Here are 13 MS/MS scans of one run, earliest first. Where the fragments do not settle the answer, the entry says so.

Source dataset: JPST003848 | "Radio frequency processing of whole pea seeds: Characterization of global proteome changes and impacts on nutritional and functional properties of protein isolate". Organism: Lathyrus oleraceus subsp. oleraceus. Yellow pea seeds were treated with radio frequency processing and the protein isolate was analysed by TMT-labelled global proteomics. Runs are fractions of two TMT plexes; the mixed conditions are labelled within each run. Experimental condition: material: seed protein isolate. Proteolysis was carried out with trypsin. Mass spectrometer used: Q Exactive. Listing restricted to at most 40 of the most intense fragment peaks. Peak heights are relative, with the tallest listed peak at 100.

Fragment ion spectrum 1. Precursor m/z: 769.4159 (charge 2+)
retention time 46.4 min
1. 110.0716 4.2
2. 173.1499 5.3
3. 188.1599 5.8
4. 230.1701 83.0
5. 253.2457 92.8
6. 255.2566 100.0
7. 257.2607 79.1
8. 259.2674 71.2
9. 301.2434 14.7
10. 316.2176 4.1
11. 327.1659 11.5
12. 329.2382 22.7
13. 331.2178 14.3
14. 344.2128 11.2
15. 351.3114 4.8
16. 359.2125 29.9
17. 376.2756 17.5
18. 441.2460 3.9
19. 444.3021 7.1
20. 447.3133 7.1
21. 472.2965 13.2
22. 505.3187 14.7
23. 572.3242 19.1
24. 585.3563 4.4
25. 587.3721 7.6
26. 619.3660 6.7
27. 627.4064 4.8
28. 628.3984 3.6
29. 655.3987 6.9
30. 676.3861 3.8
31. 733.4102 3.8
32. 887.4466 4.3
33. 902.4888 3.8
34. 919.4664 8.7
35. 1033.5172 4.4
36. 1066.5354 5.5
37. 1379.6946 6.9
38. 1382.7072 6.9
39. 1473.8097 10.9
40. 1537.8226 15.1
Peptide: [TMT6plex]-ELFGGANDEK[TMT6plex] (prob. 99%)
Organism: Pisum sativum | Neutral mass: 1536.817 Da
What each peak is: 230.1701: intact tag, 331.2178: a1, 359.2125: b1, 376.2756: y1, 444.3021: a2, 472.2965: b2, 505.3187: y2, 619.3660: b3, 676.3861: b4, 733.4102: b5, 919.4664: y7, 1033.5172: b8, 1066.5354: y8, 1537.8226: prec

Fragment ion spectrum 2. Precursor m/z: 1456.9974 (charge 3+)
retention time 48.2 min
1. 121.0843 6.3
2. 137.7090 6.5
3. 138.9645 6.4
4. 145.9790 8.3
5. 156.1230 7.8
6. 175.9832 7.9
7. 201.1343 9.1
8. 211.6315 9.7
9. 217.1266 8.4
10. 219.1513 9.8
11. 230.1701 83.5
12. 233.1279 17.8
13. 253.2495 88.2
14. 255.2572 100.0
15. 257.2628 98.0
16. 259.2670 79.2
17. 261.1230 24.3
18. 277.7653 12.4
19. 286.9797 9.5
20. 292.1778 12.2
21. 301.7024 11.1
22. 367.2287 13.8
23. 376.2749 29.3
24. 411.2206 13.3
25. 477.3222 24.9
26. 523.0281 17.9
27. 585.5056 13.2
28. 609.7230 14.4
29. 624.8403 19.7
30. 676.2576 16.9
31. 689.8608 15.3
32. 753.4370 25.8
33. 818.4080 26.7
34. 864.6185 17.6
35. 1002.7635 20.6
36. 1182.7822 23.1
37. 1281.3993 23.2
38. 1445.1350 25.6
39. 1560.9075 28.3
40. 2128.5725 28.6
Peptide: [TMT6plex]-HK[TMT6plex]EHEEEEEQEQEEDENPYVFEDNDFETK[TMT6plex] (prob. 60%)
Neutral mass: 4367.970 Da
What each peak is: 230.1701: intact tag, 367.2287: b1, 376.2749: y1, 477.3222: y2, 624.8403: b6++, 753.4370: y4, 818.4080: b9++

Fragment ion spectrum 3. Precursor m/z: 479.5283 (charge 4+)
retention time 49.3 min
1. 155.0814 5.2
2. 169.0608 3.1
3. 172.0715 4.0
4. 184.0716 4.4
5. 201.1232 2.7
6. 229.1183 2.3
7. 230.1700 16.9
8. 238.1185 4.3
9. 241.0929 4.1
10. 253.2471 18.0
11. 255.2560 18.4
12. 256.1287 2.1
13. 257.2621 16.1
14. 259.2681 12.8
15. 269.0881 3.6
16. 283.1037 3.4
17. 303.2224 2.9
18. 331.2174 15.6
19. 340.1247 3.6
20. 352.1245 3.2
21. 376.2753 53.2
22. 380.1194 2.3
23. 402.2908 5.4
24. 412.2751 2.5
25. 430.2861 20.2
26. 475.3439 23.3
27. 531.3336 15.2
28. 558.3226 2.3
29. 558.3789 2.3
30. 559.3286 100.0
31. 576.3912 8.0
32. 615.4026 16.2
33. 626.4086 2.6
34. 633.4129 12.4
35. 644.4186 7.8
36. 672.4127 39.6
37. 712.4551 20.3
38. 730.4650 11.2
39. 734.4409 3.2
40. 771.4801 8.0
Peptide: [TMT6plex]-TVEIVEGNGGPGTVK[TMT6plex] (prob. 99%)
Neutral mass: 1914.084 Da
What each peak is: 155.0814: internal GP, 172.0715: internal GN, 201.1232: internal TV, 229.1183: internal VE, 230.1700: intact tag, 238.1185: internal PGT-H2O, 256.1287: internal PGT, 303.2224: a1, 331.2174: b1, 376.2753: y1, 402.2908: a2, 412.2751: b2-H2O, 430.2861: b2, 475.3439: y2, 531.3336: a3, 558.3789: y3-H2O, 559.3286: b3, 576.3912: y3, 615.4026: y4-H2O, 633.4129: y4, 644.4186: a4, 672.4127: b4, 712.4551: y5-H2O, 730.4650: y5, 771.4801: b5

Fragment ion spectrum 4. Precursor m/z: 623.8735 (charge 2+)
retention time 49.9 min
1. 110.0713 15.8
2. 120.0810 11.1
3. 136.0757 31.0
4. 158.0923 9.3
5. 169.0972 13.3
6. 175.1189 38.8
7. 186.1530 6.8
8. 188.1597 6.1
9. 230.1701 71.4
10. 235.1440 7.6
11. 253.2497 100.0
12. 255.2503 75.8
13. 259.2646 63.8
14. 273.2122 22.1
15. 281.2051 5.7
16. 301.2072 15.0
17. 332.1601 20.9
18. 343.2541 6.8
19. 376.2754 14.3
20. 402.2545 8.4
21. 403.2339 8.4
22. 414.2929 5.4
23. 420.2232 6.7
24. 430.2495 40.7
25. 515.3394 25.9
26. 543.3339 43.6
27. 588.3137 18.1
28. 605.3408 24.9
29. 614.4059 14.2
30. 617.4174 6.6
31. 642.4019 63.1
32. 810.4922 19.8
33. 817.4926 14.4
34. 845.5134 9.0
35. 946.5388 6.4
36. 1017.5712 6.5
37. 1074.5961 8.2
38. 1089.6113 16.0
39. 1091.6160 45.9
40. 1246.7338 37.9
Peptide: [TMT6plex]-AELVPAYVR (prob. 99%)
Neutral mass: 1245.732 Da
What each peak is: 136.0757: immonium Y, 158.0923: y1-NH3, 169.0972: internal PA, 175.1189: y1, 230.1701: intact tag, 273.2122: a1, 301.2072: b1, 332.1601: internal PAY, 402.2545: a2, 420.2232: y3-NH3, 430.2495: b2, 515.3394: a3, 543.3339: b3, 588.3137: y5-NH3, 605.3408: y5, 614.4059: a4, 642.4019: b4, 810.4922: b6, 817.4926: y7, 946.5388: y8, 1246.7338: prec

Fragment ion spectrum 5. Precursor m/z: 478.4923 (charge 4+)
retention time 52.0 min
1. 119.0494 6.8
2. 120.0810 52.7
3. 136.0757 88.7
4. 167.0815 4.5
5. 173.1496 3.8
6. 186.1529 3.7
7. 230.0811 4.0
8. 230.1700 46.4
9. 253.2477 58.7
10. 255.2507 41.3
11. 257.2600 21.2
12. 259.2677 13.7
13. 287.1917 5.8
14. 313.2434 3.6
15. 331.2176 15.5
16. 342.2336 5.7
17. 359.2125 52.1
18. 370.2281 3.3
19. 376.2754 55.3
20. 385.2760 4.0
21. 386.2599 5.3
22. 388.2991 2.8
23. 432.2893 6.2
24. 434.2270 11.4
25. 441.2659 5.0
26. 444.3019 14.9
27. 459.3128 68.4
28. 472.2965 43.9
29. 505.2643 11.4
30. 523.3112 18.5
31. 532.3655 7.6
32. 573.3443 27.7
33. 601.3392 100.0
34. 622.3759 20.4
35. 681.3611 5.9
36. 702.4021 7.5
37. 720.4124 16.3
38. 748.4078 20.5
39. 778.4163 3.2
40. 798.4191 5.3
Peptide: [+229.1629]-GM[+15.9949]AIEDPSSPC[+45.9877]GVK[+229.1629] (prob. 90%)
Neutral mass: 1909.940 Da
What each peak is: 230.1700: intact tag, 287.1917: b1, 370.2281: b2-CH4SO, 376.2754: y1, 434.2270: b2, 441.2659: b3-CH4SO, 505.2643: b3, 532.3655: y3, 681.3611: y4, 778.4163: y5, 798.4191: b6-CH4SO

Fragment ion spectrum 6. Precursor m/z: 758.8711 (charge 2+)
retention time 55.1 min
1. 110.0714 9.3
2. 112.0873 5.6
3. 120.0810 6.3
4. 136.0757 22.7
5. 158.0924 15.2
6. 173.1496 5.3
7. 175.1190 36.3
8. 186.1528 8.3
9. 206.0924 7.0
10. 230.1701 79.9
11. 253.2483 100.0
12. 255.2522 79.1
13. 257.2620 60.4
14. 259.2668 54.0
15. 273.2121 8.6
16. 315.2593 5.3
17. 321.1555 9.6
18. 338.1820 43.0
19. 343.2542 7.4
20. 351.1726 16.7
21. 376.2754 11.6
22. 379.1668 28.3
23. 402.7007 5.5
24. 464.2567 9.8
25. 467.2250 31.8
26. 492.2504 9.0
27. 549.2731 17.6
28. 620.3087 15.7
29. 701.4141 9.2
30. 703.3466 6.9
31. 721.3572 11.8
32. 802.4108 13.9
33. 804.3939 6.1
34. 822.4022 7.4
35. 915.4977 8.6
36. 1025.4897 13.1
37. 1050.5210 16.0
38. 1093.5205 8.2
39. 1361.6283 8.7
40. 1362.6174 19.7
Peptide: [+229.1629]-C[+45.9877]IGATTLDEYR (prob. 90%)
Neutral mass: 1515.728 Da
What each peak is: 112.0873: immonium R-NH3, 136.0757: immonium Y, 158.0924: y1-NH3, 175.1190: y1, 230.1701: intact tag, 321.1555: y2-NH3, 338.1820: y2, 351.1726: a1, 379.1668: b1, 464.2567: a2, 467.2250: y3, 492.2504: b2, 549.2731: b3, 620.3087: b4, 703.3466: b5-H2O, 721.3572: b5, 804.3939: b6-H2O, 822.4022: b6, 1025.4897: y9, 1050.5210: b8

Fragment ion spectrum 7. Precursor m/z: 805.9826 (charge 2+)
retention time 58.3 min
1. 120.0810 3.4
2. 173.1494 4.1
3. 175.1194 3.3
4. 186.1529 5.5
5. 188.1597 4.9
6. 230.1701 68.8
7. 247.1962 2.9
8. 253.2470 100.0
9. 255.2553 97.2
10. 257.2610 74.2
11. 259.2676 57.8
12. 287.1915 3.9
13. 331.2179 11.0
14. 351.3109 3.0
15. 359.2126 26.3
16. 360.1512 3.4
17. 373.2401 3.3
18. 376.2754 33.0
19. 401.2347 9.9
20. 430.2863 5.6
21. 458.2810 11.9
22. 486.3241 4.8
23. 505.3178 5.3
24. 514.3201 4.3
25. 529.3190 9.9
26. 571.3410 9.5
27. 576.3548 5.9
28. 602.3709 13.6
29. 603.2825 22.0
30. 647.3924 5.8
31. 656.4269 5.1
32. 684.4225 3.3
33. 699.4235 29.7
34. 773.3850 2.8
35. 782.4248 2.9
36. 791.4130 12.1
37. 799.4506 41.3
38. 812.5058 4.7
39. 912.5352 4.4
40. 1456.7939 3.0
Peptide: [TMT6plex]-GNLGIDLPPEK[TMT6plex] (prob. 99%)
Neutral mass: 1609.951 Da
What each peak is: 230.1701: intact tag, 287.1915: b1, 373.2401: a2, 376.2754: y1, 401.2347: b2, 486.3241: a3, 505.3178: y2, 514.3201: b3, 571.3410: b4, 602.3709: y3, 656.4269: a5, 684.4225: b5, 699.4235: y4, 782.4248: b6-NH3, 799.4506: b6, 812.5058: y5, 912.5352: b7

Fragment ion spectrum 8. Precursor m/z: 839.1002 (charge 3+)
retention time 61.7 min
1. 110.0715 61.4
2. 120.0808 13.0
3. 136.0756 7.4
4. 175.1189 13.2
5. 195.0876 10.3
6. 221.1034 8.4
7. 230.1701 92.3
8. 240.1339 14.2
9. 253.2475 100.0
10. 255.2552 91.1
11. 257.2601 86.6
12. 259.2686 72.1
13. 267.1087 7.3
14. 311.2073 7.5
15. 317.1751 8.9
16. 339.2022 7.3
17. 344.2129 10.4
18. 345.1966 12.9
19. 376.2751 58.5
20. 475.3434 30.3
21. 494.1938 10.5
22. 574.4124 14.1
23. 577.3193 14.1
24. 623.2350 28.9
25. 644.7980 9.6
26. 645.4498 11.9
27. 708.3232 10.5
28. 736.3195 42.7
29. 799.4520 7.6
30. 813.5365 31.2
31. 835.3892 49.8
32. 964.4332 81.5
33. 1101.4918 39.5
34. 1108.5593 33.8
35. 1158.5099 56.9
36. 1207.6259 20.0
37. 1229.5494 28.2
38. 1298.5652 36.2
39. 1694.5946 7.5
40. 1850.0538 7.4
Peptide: [+229.1629]-C[+45.9877]DELVEHGASVGETPAAVVK[+229.1629] (prob. 90%)
Organism: Pisum sativum | Neutral mass: 2514.279 Da
What each peak is: 110.0715: immonium H, 195.0876: internal HG, 230.1701: intact tag, 240.1339: internal PAA, 267.1087: internal EH, 339.2022: internal PAAV, 376.2751: y1, 475.3434: y2, 494.1938: b2, 574.4124: y3, 623.2350: b3, 645.4498: y4, 708.3232: b11++, 736.3195: b4, 813.5365: y6, 835.3892: b5, 964.4332: b6, 1101.4918: b7, 1158.5099: b8, 1229.5494: b9, 1298.5652: b10-H2O

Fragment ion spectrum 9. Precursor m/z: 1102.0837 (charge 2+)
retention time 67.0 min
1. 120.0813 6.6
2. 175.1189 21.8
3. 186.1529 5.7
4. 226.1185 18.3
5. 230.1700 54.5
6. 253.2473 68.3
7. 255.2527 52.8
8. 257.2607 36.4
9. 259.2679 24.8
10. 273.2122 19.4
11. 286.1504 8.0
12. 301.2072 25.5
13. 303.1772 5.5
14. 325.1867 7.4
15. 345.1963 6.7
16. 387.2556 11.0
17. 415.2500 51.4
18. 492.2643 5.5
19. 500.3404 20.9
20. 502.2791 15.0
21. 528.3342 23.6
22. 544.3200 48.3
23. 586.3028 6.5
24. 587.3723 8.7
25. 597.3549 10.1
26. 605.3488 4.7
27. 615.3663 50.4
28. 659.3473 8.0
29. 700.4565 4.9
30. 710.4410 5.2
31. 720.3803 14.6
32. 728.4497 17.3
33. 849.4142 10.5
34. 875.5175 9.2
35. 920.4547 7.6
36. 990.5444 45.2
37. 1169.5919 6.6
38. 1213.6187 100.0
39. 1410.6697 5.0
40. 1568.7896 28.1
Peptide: [TMT6plex]-ANLSIFDPQVTEDQIQR (prob. 99%)
Organism: Pisum sativum | Neutral mass: 2202.153 Da
What each peak is: 120.0813: immonium F, 175.1189: y1, 226.1185: internal PQ, 230.1700: intact tag, 273.2122: a1, 286.1504: y2-NH3, 301.2072: b1, 303.1772: y2, 325.1867: internal PQV, 387.2556: a2, 415.2500: b2, 500.3404: a3, 528.3342: b3, 544.3200: y4, 587.3723: a4, 597.3549: b4-H2O, 615.3663: b4, 659.3473: y5, 700.4565: a5, 710.4410: b5-H2O, 728.4497: b5, 875.5175: b6, 990.5444: b7, 1213.6187: y10

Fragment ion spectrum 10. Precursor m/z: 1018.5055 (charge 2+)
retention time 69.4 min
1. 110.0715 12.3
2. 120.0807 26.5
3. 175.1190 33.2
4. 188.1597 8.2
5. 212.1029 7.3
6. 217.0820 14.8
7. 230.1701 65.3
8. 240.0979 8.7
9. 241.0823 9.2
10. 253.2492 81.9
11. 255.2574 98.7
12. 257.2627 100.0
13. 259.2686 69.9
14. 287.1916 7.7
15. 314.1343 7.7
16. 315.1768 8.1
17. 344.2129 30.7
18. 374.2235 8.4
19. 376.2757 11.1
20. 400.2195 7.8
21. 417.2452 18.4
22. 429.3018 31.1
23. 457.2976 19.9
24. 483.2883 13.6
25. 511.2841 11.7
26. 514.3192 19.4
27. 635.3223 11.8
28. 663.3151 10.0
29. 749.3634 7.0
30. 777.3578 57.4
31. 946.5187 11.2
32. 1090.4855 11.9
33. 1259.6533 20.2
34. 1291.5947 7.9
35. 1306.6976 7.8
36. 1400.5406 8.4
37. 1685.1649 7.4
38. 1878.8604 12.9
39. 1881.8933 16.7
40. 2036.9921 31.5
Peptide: [+229.1629]-GGIGC[+45.9877]NPSELSISELER (prob. 90%)
Organism: Pisum sativum | Neutral mass: 2034.996 Da
What each peak is: 175.1190: y1, 230.1701: intact tag, 287.1916: b1, 314.1343: internal PSE, 344.2129: b2, 400.2195: y3-NH3, 417.2452: y3, 429.3018: a3, 457.2976: b3, 514.3192: b4, 635.3223: a5, 663.3151: b5, 749.3634: a6, 777.3578: b6, 946.5187: y8, 1090.4855: b9, 1259.6533: y11

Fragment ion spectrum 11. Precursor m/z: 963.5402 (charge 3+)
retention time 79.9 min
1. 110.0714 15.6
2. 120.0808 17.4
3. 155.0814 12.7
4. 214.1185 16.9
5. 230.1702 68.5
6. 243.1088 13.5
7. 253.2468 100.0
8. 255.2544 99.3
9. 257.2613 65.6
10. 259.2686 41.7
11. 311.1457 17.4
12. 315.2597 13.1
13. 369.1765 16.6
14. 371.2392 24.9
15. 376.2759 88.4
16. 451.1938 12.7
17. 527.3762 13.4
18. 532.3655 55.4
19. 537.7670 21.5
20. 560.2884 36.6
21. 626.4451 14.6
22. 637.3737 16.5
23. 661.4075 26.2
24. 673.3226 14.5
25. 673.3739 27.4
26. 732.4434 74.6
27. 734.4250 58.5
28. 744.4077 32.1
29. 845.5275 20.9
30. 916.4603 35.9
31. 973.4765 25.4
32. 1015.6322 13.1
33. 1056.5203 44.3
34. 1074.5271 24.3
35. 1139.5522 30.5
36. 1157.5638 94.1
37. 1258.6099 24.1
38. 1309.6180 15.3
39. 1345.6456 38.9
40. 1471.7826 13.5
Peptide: [TMT6plex]-TNDLAGDGTTTSVVLAQGLIAEGVK[TMT6plex] (prob. 99%)
Neutral mass: 2887.599 Da
What each peak is: 230.1702: intact tag, 376.2759: y1, 532.3655: y3, 560.2884: b3, 661.4075: y4, 673.3739: b4, 732.4434: y5, 744.4077: b5, 845.5275: y6, 916.4603: b7, 973.4765: b8, 1015.6322: y8, 1056.5203: b9-H2O, 1074.5271: b9, 1157.5638: b10-H2O, 1258.6099: b11-H2O, 1345.6456: b12-H2O

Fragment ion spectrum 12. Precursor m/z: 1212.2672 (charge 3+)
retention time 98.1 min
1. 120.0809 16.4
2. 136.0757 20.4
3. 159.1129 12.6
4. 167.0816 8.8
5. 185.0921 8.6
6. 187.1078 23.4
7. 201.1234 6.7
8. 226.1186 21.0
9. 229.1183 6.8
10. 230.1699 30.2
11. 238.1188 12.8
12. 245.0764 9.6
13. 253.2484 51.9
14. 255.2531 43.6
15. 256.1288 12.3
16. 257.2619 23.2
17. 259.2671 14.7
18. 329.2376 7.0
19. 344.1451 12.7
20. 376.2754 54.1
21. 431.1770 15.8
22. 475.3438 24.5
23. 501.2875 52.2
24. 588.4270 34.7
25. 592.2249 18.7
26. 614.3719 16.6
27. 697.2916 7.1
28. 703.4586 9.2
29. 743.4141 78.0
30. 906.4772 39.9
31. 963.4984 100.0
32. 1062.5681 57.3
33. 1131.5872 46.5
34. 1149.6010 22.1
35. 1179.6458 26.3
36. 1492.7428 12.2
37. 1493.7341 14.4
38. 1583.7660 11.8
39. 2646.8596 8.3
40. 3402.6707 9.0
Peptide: [+229.1629]-VGDIEYGVSVEDIFAVEPSAC[+45.9877]PSYEDIVK[+229.1629] (prob. 90%)
Organism: Pisum sativum | Neutral mass: 3633.780 Da
What each peak is: 120.0809: immonium F, 136.0757: immonium Y, 159.1129: internal VS-CO, 167.0816: internal PS-H2O, 185.0921: internal PS, 187.1078: internal VS, 201.1234: internal DI-CO, 229.1183: internal DI, 230.1699: intact tag, 238.1188: internal PSA-H2O, 245.0764: internal ED, 256.1288: internal PSA, 329.2376: b1, 344.1451: internal VED, 376.2754: y1, 431.1770: internal SVED, 475.3438: y2, 501.2875: b3, 588.4270: y3, 592.2249: internal PSYED, 614.3719: b4, 703.4586: y4, 743.4141: b5, 906.4772: b6, 963.4984: b7, 1062.5681: b8, 1131.5872: b9-H2O, 1149.6010: b9, 1179.6458: y8, 1492.7428: b12, 1493.7341: b12 M+1, 1583.7660: y12

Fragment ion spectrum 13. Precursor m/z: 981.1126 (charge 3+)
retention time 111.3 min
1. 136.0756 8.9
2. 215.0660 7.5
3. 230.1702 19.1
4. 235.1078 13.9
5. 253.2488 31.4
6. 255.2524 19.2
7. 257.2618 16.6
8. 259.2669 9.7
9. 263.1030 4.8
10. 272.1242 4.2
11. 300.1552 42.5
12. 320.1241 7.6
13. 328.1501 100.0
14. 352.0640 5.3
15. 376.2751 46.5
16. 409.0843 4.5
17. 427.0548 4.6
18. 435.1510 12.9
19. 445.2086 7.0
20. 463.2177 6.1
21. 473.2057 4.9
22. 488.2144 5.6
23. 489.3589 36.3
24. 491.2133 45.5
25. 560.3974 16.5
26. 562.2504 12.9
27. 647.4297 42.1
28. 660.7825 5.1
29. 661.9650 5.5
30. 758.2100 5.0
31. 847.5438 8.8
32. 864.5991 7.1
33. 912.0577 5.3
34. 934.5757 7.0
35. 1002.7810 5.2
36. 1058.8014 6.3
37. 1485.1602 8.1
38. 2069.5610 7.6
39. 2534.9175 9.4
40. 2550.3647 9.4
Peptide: [+42.0106]-GDLYALDFDGVIC[+45.9877]DSC[+45.9877]GESSLSALK[+229.1629] (prob. 90%)
Organism: Pisum sativum | Neutral mass: 2940.316 Da
What each peak is: 136.0756: immonium Y, 215.0660: b2, 230.1702: intact tag, 235.1078: internal YA, 263.1030: internal DF, 272.1242: internal DGV, 300.1552: a3, 320.1241: internal FDG, 328.1501: b3, 352.0640: internal C[+45.9877]DS, 376.2751: y1, 409.0843: internal DSC[+45.9877]G, 435.1510: internal DFDG, 463.2177: a4, 473.2057: b4-H2O, 489.3589: y2, 491.2133: b4, 560.3974: y3, 562.2504: b5, 647.4297: y4, 847.5438: y6, 934.5757: y7